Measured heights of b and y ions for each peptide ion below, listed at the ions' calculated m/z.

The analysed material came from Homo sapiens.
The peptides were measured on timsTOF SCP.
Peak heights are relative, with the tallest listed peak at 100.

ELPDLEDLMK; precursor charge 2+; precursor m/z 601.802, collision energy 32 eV
243.1339	69	b2
455.2137	64	b4
635.3069	65	y5
863.4179	100	y7
960.4706	75	y8

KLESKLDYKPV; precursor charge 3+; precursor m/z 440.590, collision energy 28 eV
215.1390	58	y2
343.2340	75	y3
350.2236	100	b6++
371.2289	58	b3
458.2609	66	b4
475.2713	84	y8++
506.2973	58	y4
539.7926	88	y9++
553.3162	91	b9++
586.3559	28	b5
596.3346	92	y10++
621.3243	50	y5
699.4399	40	b6
734.4083	39	y6
814.4669	45	b7
862.5033	39	y7
949.5353	60	y8
977.5302	47	b8
1105.6252	30	b9

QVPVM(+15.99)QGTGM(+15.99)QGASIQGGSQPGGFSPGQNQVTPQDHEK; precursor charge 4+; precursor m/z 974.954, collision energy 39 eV
325.1870	100	b3
377.1799	94	y6++
424.2554	71	b4
571.2908	75	b5
699.3494	80	b6
739.3552	9	y13++
753.3526	40	y6
854.4003	69	y7
857.4186	19	b8
953.4687	64	y8
961.9532	80	y18++
1025.9825	79	y19++
1061.4755	64	b10
1069.4985	30	y20++
1098.0093	84	y21++
1126.5200	53	y22++
1190.5493	64	y23++
1354.6366	78	y27++

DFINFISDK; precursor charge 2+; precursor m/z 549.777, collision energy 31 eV
262.1397	24	y2
263.1026	35	b2
349.1718	69	y3
376.1867	29	b3
462.2558	45	y4
490.2296	19	b4
609.3243	78	y5
637.2980	27	b5
723.3672	100	y6
750.3821	20	b6
836.4512	50	y7
837.4141	21	b7

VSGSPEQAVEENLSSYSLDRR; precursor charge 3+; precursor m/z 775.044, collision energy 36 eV
331.1612	56	b4
331.2201	68	y2
428.2140	50	b5
492.2489	91	y8++
557.2566	81	b6
670.3337	66	y11++
685.3151	47	b7
734.8550	62	y12++
756.3522	100	b8
784.3892	68	y13++
819.9077	66	y14++
855.4207	57	b9
883.9370	71	y15++
948.4583	91	y16++
996.9847	68	y17++
1040.5007	75	y18++
1069.0115	91	y19++
1112.5275	59	y20++
1113.5059	99	b11

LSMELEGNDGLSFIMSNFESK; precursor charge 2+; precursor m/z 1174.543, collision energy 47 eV
201.1234	11	b2
461.2065	69	b4
624.2988	69	y5
703.3331	95	b6
842.3713	76	y7
1189.5558	12	y10
1506.7145	100	b14

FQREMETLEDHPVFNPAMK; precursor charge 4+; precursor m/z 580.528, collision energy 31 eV
278.1533	70	y2
281.1426	85	b4++
346.6629	70	b5++
349.1904	70	y3
411.1842	80	b6++
446.2432	88	y4
452.2415	87	y8++
461.7080	75	b7++
518.2501	37	b8++
520.7709	73	y9++
560.2861	65	y5
561.2780	34	b4
578.2844	50	y10++
692.3185	23	b5
699.3477	79	y12++
707.3545	65	y6
708.8143	85	b11++
749.8716	70	y13++
806.4229	99	y7
806.8749	100	b13++
814.3929	59	y14++
821.3610	45	b6
903.4757	49	y8
922.4088	28	b7
1035.4928	36	b8
1040.5345	47	y9

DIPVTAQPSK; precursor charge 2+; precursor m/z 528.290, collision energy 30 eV
331.1976	66	y3
459.2562	41	y4
530.2933	53	y5
631.3409	100	y6
730.4094	38	y7
827.4622	57	y8

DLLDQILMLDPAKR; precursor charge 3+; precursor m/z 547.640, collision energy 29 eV
293.6690	74	y5++
374.2510	62	y3
471.3038	58	y4
586.3307	26	y5
592.8446	65	y10++
650.3581	100	y11++
699.4148	56	y6
830.4553	45	y7

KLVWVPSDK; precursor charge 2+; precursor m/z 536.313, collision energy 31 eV
242.1863	4	b2
262.1397	8	y2
341.2547	20	b3
349.1718	3	y3
446.2245	100	y4
527.3340	16	b4
545.2930	25	y5
626.4025	16	b5
723.4552	4	b6
731.3723	27	y6
810.4872	1	b7
830.4407	25	y7
925.5142	3	b8
943.5247	17	y8

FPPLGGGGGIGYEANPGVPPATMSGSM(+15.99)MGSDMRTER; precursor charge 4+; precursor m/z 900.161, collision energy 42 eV
405.2092	53	y3
455.2653	79	b4
541.7395	76	y9++
569.3082	57	b6
740.3726	26	b9
853.4567	56	b10
910.4781	38	b11
930.8890	83	y17++
979.4153	72	y18++
1057.4603	100	y20++
1073.5415	77	b12
1105.9867	88	y21++
1387.6641	67	b15

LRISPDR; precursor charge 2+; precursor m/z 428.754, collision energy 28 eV
270.1924	15	b2
383.2765	34	b3
387.1987	44	y3
470.3085	98	b4
474.2307	100	y4
587.3148	64	y5
682.3882	23	b6

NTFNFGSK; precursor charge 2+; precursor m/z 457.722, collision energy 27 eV
291.1663	29	y3
438.2347	100	y4
552.2776	26	y5
699.3461	47	y6
800.3937	38	y7

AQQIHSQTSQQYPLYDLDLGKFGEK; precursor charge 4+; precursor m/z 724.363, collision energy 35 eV
328.1616	53	b3
333.1845	79	y6++
389.7265	83	y7++
480.2453	13	y4
503.7820	68	y9++
555.2703	100	b10++
619.2996	90	b11++
642.8271	8	y11++
665.3617	58	y6
699.3692	41	y12++
747.8956	51	y13++
829.4272	68	y14++
1109.5334	46	b10
1494.7838	42	y13